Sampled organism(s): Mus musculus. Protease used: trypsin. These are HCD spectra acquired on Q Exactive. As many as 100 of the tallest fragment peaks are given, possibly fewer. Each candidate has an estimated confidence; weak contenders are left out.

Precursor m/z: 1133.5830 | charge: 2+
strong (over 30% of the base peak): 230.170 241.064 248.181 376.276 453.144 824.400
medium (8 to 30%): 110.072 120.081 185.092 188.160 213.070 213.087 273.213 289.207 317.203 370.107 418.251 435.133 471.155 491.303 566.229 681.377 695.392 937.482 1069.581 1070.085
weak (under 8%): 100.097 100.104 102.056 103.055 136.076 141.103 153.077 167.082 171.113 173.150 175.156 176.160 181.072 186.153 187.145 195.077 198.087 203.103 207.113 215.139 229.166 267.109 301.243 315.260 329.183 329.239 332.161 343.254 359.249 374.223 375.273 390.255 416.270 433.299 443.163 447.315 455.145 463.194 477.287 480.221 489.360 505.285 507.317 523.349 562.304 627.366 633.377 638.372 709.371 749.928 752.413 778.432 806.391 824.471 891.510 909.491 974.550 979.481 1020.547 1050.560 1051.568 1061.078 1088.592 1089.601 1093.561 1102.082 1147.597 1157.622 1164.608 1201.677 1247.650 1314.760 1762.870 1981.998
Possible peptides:
#1 [+229.1629]-STSGFDIINM[+15.9949]LM[+15.9949]GFDK[+229.1629] (confident, 99%)
Calculated mass: 2265.1427 Da
Precursor error: +3.9 ppm
Matched intensity: 48%
Cleavages seen: 13 of 15
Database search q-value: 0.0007
Stretches of unproven order: M10-M12
Annotated peaks:
mz,ion
376.28,y1
491.30,y2
638.37,y3
695.39,y4
317.20,b1
418.25,b2
505.29,b3
562.30,b4
709.37,b5
824.40,b6
937.48,b7
1050.56,b8
1164.61,b9
359.25,y1-NH3
778.43,y5-CH4SO
891.51,y6-CH4SO
806.39,b6-H2O
1247.65,b10-CH4SO
289.21,a1
390.26,a2
477.29,a3
681.38,a5
909.49,a7
120.08,imm. F
230.17,intact tag
1051.57,b8+i